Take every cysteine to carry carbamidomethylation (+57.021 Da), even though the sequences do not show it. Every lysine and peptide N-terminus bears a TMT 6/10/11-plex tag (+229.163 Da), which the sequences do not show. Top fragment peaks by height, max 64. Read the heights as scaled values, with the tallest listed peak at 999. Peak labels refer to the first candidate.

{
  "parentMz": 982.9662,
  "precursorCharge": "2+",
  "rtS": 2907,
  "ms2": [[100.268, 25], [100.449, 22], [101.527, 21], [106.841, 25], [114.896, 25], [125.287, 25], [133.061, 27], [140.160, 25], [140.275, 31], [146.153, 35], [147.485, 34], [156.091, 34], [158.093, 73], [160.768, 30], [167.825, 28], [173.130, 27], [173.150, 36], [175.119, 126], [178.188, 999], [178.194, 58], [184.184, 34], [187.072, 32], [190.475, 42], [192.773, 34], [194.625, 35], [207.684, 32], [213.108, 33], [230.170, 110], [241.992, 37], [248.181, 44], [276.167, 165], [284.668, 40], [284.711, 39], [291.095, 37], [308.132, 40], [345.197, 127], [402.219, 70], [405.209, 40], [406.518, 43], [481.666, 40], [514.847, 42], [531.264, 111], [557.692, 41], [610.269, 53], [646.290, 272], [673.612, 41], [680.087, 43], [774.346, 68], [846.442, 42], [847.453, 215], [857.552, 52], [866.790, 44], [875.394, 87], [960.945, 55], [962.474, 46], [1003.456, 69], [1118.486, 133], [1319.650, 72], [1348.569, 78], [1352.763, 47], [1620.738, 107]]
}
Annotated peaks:
mz,ion
646.29,b_4
847.45,y_7
276.17,y_2
1118.49,b_8
345.20,b_1
175.12,y_1
531.26,b_3
230.17,cleaved tag
1620.74,y_14
875.39,b_6
1348.57,b_10
158.09,y_1-NH3
1319.65,y_11
402.22,b_2
1003.46,b_7
774.35,b_5
962.47,y_8
405.21,y_3
187.07,int(GE)
Best candidate: DGEDQTQDTELVETR (prob. 0.99)
Modifications: only the fixed ones; Calculated monoisotopic mass: 1963.9173 Da; Intensity explained: 44%; Bond coverage: 12 of 14; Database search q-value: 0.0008

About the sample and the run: Sample: Homo sapiens. Proteins were cut into peptides with trypsin. Data were collected with HCD fragmentation on Q Exactive.